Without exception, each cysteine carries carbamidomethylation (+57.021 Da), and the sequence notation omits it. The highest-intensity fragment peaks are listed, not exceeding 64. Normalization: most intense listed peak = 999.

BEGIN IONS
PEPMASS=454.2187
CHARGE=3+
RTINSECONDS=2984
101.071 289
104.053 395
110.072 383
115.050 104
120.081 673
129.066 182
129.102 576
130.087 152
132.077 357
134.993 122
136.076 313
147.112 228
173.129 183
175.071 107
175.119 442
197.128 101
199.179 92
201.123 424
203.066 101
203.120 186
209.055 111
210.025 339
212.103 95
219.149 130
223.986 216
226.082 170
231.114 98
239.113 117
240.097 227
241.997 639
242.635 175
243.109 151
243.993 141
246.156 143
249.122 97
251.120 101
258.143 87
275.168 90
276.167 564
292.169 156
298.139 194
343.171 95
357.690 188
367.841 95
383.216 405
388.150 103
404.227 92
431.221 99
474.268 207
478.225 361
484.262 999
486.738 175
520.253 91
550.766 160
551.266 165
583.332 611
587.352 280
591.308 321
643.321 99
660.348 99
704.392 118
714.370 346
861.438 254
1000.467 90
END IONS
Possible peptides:
  NQQEFMVTHAR (very strong)
Elemental formula: C57H89N19O18S
Calculated monoisotopic mass: 1359.6354 Da
Bonds covered: 8 of 10
From protein: Plasminogen receptor (KT) (Plgrkt, Q9D3P8)
Species: Mus musculus
Precursor neutral mass: 1359.634 Da
Residues the ladder does not order: N1-Q2, Q3-E4
Peaks accounted for: 175.119 -> y1, 246.156 -> y2, 383.216 -> y3, 484.262 -> y4, 242.635 -> y4^2, 583.332 -> y5, 292.169 -> y5^2, 714.370 -> y6, 357.690 -> y6^2, 861.438 -> y7, 431.221 -> y7^2, 243.109 -> b2, 486.738 -> y8-H2O^2, 550.766 -> y9-H2O^2, 551.266 -> y9-NH3^2, 226.082 -> b2-NH3, 343.171 -> a3, 173.129 -> int(VT-CO), 201.123 -> int(VT), 239.113 -> int(TH), 101.071 -> Imm-Q, 104.053 -> Imm-M, 110.072 -> Imm-H, 120.081 -> Imm-F

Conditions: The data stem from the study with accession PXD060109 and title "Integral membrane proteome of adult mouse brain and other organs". The sample derives from Mus musculus. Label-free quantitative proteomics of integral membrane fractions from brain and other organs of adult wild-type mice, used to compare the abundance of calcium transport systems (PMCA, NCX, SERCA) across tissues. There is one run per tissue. Recorded for this sample: genotype: wild type; material: spleen; extract: integral membrane fraction (carbonate-extracted); time: adult. Proteolysis: trypsin.